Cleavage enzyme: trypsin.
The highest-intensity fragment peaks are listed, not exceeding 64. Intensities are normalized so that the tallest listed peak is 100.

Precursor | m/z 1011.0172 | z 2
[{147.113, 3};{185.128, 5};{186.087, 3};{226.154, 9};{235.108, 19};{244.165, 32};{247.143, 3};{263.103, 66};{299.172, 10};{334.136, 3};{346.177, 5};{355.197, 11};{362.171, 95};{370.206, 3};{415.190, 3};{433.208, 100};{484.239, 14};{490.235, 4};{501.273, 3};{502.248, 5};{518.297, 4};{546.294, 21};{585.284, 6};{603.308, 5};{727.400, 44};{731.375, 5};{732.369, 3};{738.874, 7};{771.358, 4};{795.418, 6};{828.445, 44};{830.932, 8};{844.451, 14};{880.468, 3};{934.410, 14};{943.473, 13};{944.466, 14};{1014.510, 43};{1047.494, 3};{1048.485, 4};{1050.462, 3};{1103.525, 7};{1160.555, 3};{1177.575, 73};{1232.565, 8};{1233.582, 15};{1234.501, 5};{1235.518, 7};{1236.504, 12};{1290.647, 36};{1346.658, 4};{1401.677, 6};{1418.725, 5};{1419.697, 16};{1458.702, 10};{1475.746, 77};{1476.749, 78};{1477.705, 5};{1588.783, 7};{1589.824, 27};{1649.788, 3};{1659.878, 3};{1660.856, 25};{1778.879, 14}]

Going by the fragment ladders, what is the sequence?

The precursor ion at m/z 1011.0172 carries charge 2+, so its neutral mass is 2020.020 Da.

The y series goes from the C-terminus, and its starting value is water plus a proton (19.018):
y1 147.113: +128.095 = K
y2 244.165: +97.052 = P
y4 502.248: +258.083 = a gap consistent with E + E
y6 727.400: +225.152 = a gap that fits K + P (order open)
y7 828.445: +101.045 = T
y8 943.473: +115.028 = D
y9 1014.510: +71.037 = A
y10 1177.575: +163.065 = Y
y11 1290.647: +113.072 = L/I
y12 1418.725: +128.078 = Q
y13 1475.746: +57.021 = G
y15 1659.878: +184.132 = a gap that fits A + L/I (order open)
The whole peptide (MH+) lies 361.15 above the last y ion, matching residues left unassigned

b series | from N-terminus | start H+ (1.007):
b2 263.103: +262.096 = a gap that fits D + F, or M + M (order open)
b3 362.171: +99.068 = V
b4 433.208: +71.037 = A
b5 546.294: +113.086 = L/I
b6 603.308: +57.014 = G
b7 731.375: +128.067 = Q
b8 844.451: +113.076 = L/I

So far the sequence reads [262.096 Da]VALGQLYADT[225.152 Da][258.083 Da]PK, with masses in place of the unread parts. I and L are not distinguished.

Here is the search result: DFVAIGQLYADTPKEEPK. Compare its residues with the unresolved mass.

262.096: DF, 262.095 by calculation
225.152: PK, 225.148 by calculation
258.083: EE, 258.085 by calculation
Whole peptide: calculated 2020.015 Da, measured 2020.020.

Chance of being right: 99%
Ion assignments: 147.113: y1 | 185.128: int(AI) | 186.087: int(GQ) | 226.154: y2-H2O | 235.108: a2 | 244.165: y2 | 247.143: int(FV) | 263.103: b2 | 299.172: int(IGQ) | 355.197: y3-H2O | 362.171: b3 | 370.206: int(AIGQ) | 415.190: b4-H2O | 433.208: b4 | 484.239: y4-H2O | 502.248: y4 | 518.297: a5 | 546.294: b5 | 603.308: b6 | 727.400: y6 | 731.375: b7 | 828.445: y7 | 844.451: b8 | 943.473: y8 | 1014.510: y9 | 1160.555: y10-NH3 | 1177.575: y10 | 1290.647: y11 | 1401.677: y12-NH3 | 1418.725: y12 | 1458.702: y13-NH3 | 1475.746: y13 | 1476.749: y13 M+1 | 1659.878: y15